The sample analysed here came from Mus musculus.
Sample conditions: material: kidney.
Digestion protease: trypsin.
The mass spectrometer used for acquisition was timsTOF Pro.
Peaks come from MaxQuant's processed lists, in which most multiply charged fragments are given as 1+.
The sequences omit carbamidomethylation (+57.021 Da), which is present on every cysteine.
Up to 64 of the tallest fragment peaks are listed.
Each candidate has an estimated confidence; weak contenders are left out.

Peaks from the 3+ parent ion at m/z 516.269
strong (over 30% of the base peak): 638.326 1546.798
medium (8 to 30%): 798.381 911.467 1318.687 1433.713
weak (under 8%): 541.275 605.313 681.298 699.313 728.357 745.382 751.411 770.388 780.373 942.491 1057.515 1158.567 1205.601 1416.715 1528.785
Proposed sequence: LDLRDDK[hydroxyisobutyryl]DTIEK
Confidence: 90%
Alternatives: none in contention
Formula: C65H111N17O26; Calculated mass: 1545.7886 Da; Observed mass: 1545.785 Da; Order taken from the database: R4-D6, I10-K12
Explained peaks: 605.313 y5, 728.357 b6, 942.491 b7, 1057.515 b8, 1158.567 b9, 1205.601 y9, 1318.687 y10, 1433.713 y11, 1546.798 prec